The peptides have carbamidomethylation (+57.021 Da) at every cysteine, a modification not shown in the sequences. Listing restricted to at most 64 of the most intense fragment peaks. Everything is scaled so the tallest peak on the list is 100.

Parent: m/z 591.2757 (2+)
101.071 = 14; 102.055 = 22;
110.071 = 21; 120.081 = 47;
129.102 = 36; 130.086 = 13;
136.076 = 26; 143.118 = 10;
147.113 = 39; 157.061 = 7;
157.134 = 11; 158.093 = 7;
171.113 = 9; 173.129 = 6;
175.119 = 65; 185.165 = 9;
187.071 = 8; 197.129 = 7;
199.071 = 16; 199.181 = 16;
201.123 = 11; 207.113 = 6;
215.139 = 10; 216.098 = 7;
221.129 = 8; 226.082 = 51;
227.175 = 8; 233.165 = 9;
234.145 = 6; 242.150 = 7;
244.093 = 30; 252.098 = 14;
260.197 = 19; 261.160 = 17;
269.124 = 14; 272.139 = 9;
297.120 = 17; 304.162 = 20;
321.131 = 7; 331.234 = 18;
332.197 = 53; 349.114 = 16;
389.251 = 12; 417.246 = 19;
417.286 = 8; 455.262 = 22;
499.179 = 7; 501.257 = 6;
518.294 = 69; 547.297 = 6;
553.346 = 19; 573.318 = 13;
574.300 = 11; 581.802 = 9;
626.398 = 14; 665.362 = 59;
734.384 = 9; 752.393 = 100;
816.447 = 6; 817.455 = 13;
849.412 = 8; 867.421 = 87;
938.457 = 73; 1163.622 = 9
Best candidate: ENADSFTLER
Chance of being right: 99%
Modified residues: none
Error: +0.7 ppm
Matched intensity: 54%
Bond coverage: 8 of 9
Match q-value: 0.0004
Observed mass: 1180.537 Da
Residues whose order the peaks leave open: E1-N2
Peaks accounted for: {"a1": 102.055, "imm(F)": 120.081, "y1-NH3": 158.093, "y1": 175.119, "int AD": 187.071, "int TL-H2O": 197.129, "int TL": 215.139, "a2": 216.098, "b2-H2O": 226.082, "b2": 244.093, "b3-H2O": 297.120, "y2": 304.162, "y3": 417.246, "b5-H2O": 499.179, "y4": 518.294, "y5": 665.362, "y6-H2O": 734.384, "y6": 752.393, "y7-H2O": 849.412, "y7": 867.421, "y8": 938.457}

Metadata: Species: Nicotiana benthamiana. Sample conditions: material: leaf nuclear fractions and isolated Cajal bodies; extract: fluorescence-activated sorted nuclei and particles, crosslink reversed; method: label-free, Orbitrap Exploris 480, top20 HCD; pooled peak list. enzyme=trypsin. Peaks come from MaxQuant's processed lists, in which most multiply charged fragments are given as 1+.